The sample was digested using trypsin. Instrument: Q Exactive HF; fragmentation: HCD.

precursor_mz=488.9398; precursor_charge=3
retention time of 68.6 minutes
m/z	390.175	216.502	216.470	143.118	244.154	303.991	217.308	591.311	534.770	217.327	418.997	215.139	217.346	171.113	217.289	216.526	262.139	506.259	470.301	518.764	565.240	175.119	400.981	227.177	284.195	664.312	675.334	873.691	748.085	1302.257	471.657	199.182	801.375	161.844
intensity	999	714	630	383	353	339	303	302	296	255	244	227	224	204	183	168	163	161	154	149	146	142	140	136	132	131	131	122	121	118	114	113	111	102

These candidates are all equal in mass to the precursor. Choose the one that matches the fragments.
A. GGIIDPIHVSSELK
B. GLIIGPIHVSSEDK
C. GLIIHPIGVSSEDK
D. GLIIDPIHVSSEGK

B.

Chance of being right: 0.99
Interpreted peaks: a2 at 143.12, b2 at 171.11, y2 at 262.14, b3 at 284.20, y9 2+ at 506.26, y10 2+ at 534.77, y5 at 565.24, y11 2+ at 591.31, y6 at 664.31, y7 at 801.38